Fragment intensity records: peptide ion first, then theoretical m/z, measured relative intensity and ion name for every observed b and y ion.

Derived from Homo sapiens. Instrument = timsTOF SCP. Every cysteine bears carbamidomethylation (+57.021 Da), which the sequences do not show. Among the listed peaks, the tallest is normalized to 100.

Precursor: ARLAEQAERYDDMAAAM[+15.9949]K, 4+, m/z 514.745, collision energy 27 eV
```
294.148 ... 72 = y2
335.188 ... 56 = b6(2+)
341.230 ... 69 = b3
365.185 ... 82 = y3
412.267 ... 54 = b4
436.222 ... 59 = y4
507.260 ... 100 = y5
541.309 ... 99 = b5
638.300 ... 58 = y6
652.323 ... 88 = b11(2+)
658.784 ... 55 = y11(2+)
669.368 ... 50 = b6
694.303 ... 77 = y12(2+)
709.837 ... 97 = b12(2+)
775.357 ... 60 = b13(2+)
846.394 ... 53 = b15(2+)
```

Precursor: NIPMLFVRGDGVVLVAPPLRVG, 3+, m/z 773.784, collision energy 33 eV
```
228.134 ... 24 = b2
319.703 ... 59 = y6(2+)
325.187 ... 22 = b3
355.221 ... 56 = y7(2+)
461.298 ... 46 = y9(2+)
541.346 ... 43 = y5
569.312 ... 37 = b5
638.398 ... 100 = y6
650.348 ... 38 = b12(2+)
699.882 ... 35 = b13(2+)
709.436 ... 57 = y7
756.424 ... 21 = b14(2+)
805.958 ... 57 = b15(2+)
808.504 ... 32 = y8
921.588 ... 15 = y9
998.082 ... 20 = y19(2+)
1020.656 ... 16 = y10
1046.609 ... 53 = y20(2+)
1073.122 ... 16 = b20(2+)
1299.688 ... 32 = b12
```

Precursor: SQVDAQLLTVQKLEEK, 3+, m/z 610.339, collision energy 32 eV
```
276.155 ... 75 = y2
315.166 ... 48 = b3
405.198 ... 47 = y3
487.779 ... 6 = y8(2+)
501.230 ... 38 = b5
600.864 ... 78 = y10(2+)
629.289 ... 48 = b6
646.377 ... 23 = y5
664.893 ... 100 = y11(2+)
700.411 ... 50 = y12(2+)
757.925 ... 83 = y13(2+)
774.436 ... 26 = y6
807.459 ... 35 = y14(2+)
873.504 ... 37 = y7
974.552 ... 34 = y8
1087.636 ... 38 = y9
1200.720 ... 45 = y10
```

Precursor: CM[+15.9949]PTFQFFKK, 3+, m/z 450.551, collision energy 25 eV
```
422.276 ... 100 = y3
473.263 ... 41 = y7(2+)
521.790 ... 28 = y8(2+)
569.345 ... 45 = y4
697.403 ... 70 = y5
844.472 ... 66 = y6
```

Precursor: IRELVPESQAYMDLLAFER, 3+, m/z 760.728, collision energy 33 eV
```
354.724 ... 51 = b6(2+)
451.230 ... 40 = y3
462.761 ... 57 = b8(2+)
512.319 ... 78 = b4
522.267 ... 78 = y4
526.790 ... 69 = b9(2+)
562.309 ... 71 = b10(2+)
579.287 ... 44 = y9(2+)
611.388 ... 100 = b5
614.805 ... 87 = y10(2+)
635.351 ... 61 = y5
643.841 ... 47 = b11(2+)
709.361 ... 99 = b12(2+)
748.435 ... 40 = y6
766.874 ... 56 = b13(2+)
823.416 ... 72 = b14(2+)
835.398 ... 52 = y14(2+)
837.483 ... 20 = b7
863.462 ... 60 = y7
924.515 ... 28 = b8
994.503 ... 61 = y8
1052.573 ... 38 = b9
1228.603 ... 40 = y10
```

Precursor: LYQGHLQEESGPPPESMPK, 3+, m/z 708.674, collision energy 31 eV
```
441.723 ... 72 = y8(2+)
485.243 ... 100 = b8(2+)
513.750 ... 45 = y10(2+)
549.764 ... 66 = b9(2+)
593.280 ... 75 = b10(2+)
599.294 ... 18 = b5
785.386 ... 28 = y7
882.439 ... 41 = y8
939.460 ... 31 = y9
969.479 ... 33 = b8
1026.492 ... 27 = y10
1098.521 ... 16 = b9
```

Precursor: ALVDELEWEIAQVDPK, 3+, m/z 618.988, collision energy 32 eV
```
244.166 ... 65 = y2
329.182 ... 87 = y6(2+)
359.193 ... 31 = y3
399.224 ... 64 = b4
458.261 ... 100 = y4
528.266 ... 24 = b5
586.320 ... 21 = y5
641.350 ... 72 = b6
657.357 ... 89 = y6
770.393 ... 54 = b7
770.441 ... 47 = y7
899.483 ... 70 = y8
```

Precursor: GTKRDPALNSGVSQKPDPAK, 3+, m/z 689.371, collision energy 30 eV
```
315.203 ... 80 = y3
392.222 ... 63 = y7(2+)
420.240 ... 65 = b8(2+)
477.262 ... 45 = b9(2+)
513.783 ... 49 = y10(2+)
527.282 ... 54 = y5
549.289 ... 43 = b11(2+)
558.299 ... 100 = b5
598.823 ... 53 = b12(2+)
614.320 ... 55 = y12(2+)
642.339 ... 77 = b13(2+)
655.377 ... 35 = y6
754.907 ... 52 = y15(2+)
870.468 ... 46 = y8
876.455 ... 53 = b17(2+)
969.536 ... 58 = y9
1113.590 ... 32 = y11
```

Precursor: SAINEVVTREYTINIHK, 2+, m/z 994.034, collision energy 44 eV
```
284.172 ... 57 = y2
397.256 ... 100 = y3
511.299 ... 56 = y4
624.383 ... 30 = y5
888.494 ... 10 = y7
1262.638 ... 43 = b11
```

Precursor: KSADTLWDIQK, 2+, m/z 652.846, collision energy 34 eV
```
275.171 ... 39 = y2
287.171 ... 16 = b3
388.255 ... 100 = y3
402.198 ... 75 = b4
503.246 ... 38 = b5
503.282 ... 91 = y4
616.330 ... 62 = b6
689.362 ... 72 = y5
802.409 ... 19 = b7
802.446 ... 25 = y6
903.493 ... 23 = y7
917.436 ... 86 = b8
1018.520 ... 22 = y8
1030.520 ... 56 = b9
1089.557 ... 28 = y9
1158.579 ... 31 = b10
1176.589 ... 31 = y10
```

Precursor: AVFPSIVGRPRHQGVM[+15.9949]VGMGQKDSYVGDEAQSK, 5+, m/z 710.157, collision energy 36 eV
```
362.203 ... 44 = y3
433.241 ... 60 = y4
562.283 ... 37 = y5
663.812 ... 77 = y12(2+)
734.332 ... 100 = y7
751.921 ... 72 = b14(2+)
756.352 ... 27 = y14(2+)
833.400 ... 29 = y8
924.507 ... 85 = b17(2+)
996.463 ... 63 = y9
1198.522 ... 19 = y11
```